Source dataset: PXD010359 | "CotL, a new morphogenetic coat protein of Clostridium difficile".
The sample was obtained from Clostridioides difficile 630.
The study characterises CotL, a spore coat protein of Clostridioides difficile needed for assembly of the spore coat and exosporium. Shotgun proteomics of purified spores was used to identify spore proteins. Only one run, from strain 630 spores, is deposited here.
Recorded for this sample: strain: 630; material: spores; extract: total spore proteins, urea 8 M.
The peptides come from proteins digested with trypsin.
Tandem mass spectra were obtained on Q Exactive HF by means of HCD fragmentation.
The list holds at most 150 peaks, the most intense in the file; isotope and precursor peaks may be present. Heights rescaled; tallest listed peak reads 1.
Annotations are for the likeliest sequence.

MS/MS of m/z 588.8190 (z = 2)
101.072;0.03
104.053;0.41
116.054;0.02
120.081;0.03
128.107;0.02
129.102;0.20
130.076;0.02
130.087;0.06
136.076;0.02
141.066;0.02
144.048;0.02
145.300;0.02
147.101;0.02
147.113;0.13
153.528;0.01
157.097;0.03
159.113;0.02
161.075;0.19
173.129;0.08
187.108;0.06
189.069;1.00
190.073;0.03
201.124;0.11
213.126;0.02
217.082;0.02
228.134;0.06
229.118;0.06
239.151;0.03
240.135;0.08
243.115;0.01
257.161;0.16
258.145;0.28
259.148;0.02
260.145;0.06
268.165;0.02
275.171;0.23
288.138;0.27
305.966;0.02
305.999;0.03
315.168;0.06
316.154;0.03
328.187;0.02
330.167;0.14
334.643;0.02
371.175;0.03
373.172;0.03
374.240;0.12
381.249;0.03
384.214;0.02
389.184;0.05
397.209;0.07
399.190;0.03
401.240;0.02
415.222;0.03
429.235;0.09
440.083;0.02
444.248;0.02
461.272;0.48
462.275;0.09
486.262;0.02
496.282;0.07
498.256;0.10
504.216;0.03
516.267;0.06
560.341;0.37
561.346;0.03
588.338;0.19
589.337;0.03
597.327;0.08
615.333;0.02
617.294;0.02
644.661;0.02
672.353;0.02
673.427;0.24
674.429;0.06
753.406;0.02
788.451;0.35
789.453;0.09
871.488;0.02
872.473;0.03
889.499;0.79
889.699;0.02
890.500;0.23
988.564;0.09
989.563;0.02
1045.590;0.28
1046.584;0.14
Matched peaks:
147.113  y1 +K
275.171  y2 +Q
374.240  y3 +V
461.272  y4 +S
560.341  y5 +V
673.427  y6 +I
788.451  y7 +D
889.499  y8 +T
988.564  y9 +V
1045.590  y10 +G
189.069  b2 +MG
288.138  b3 +V
389.184  b4 +T
504.216  b5 +D
617.294  b6 +I
129.102  y1-H2O
130.087  y1-NH3
257.161  y2-H2O
258.145  y2-NH3
444.248  y4-NH3
871.488  y8-H2O
872.473  y8-NH3
371.175  b4-H2O
161.075  a2
260.145  a3
157.097  internal GV
159.113  internal VS-CO
173.129  internal VT-CO
187.108  internal VS
201.124  internal VT
217.082  internal TD
228.134  internal VQ
229.118  internal DI
315.168  internal SVQ
328.187  internal DIV
330.167  internal TDI
373.172  internal GVTD
415.222  internal DIVS
429.235  internal VTDI
101.072  Q immonium
104.053  M immonium
190.073  b2 M+1
259.148  y2-NH3 M+1
462.275  y4 M+1
561.346  y5 M+1
674.429  y6 M+1
789.453  y7 M+1
890.500  y8 M+1
989.563  y9 M+1
1046.584  y10 M+1
Peptide: MGVTDIVSVQK
Confidence: near certain, 99%
Formula: C50H89N13O17S
Monoisotopic mass: 1175.6220 Da
Error: +1.2 ppm
Matched intensity: 85%
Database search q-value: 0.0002
Protein match: Electron transfer protein (prdC, Q17ZZ2)
Location: 339-349
Taxon: Clostridioides difficile
Precursor neutral mass: 1175.623 Da
Order not fixed by the main ion series: none